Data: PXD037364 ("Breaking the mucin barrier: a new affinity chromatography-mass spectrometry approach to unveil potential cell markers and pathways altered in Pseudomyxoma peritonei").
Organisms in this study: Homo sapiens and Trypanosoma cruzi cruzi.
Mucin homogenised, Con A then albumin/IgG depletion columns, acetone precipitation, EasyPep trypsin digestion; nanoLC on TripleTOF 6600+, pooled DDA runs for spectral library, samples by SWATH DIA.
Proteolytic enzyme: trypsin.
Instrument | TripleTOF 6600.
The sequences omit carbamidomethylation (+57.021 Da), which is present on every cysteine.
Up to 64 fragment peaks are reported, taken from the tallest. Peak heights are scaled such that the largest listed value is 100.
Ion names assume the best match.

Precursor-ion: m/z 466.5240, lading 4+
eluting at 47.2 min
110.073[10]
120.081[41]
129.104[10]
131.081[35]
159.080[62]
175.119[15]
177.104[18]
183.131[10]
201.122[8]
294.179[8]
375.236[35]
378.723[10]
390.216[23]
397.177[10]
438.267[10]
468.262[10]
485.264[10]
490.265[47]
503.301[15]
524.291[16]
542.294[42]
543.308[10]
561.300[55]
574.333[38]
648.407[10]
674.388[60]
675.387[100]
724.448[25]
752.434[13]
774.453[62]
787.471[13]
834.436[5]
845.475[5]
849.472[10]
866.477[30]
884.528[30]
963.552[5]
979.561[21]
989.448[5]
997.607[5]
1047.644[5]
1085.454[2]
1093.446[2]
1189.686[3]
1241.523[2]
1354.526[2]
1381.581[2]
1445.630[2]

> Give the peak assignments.
175.119 -> y1+ +R | 375.236 -> y3+ +VT | 490.265 -> y4+ +D | 561.300 -> y5+ +A | 674.388 -> y6+ +L | 787.471 -> y7+ +L | 884.528 -> y8+ +P | 997.607 -> y9+ +I | 542.294 -> b6+ | 752.434 -> b8+ +PL | 866.477 -> b9+ +N | 979.561 -> b10+ +I | 1189.686 -> b12+ +PL | 524.291 -> b6-H2O+ | 648.407 -> internal PLNIPL

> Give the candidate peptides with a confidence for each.
KEGGLGPLNIPLLADVTR 99%

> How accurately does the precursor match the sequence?
Referenced to the computed m/z of 466.5229, the error is +2.3 ppm.

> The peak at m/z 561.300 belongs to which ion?
m/z 561.300 is identified as y5+, representing the last 5 residues (ADVTR), charge 1+.